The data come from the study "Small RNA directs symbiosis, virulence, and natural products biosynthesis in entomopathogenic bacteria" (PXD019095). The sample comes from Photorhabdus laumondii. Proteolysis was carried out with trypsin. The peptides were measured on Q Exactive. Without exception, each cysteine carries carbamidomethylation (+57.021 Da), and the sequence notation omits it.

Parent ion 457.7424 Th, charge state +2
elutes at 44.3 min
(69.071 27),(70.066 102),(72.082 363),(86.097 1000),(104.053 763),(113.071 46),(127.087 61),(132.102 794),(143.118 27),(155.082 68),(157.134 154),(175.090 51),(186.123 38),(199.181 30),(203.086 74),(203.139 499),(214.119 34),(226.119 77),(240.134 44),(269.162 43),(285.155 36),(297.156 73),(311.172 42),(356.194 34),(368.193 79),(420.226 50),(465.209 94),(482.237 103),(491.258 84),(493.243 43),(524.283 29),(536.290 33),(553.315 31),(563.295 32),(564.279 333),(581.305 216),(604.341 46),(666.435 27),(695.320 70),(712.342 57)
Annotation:
L/I immonium 86.097
y1 132.102
M immonium 104.053
y2 203.139
V immonium 72.082
b7-NH3 564.279
b7 581.305
b6 482.237
P immonium 70.066
b6-NH3 465.209
b5 368.193
b3 226.119
MA internal 203.086
b4 297.156
b8-NH3 695.320
b2 155.082
a2 127.087
b8 712.342
MA-CO internal 175.090
PAA internal 240.134
a4 269.162
PAAA internal 311.172
NV-CO internal 186.123
ANV internal 285.155
AANV internal 356.194
NV internal 214.119
b7-H2O 563.295
a7 553.315
PAAANV internal 524.283
ID: GPAAANVMAI
ID confidence: 99%
Formula: C39H67N11O12S | Precursor mass error: +1.2 ppm | Explained intensity: 90% | Backbone bonds with an ion: 8 of 9 | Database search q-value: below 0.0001 | Species: Photorhabdus laumondii | Measured neutral mass: 913.470 Da | Order not fixed by the main ion series: G1-P2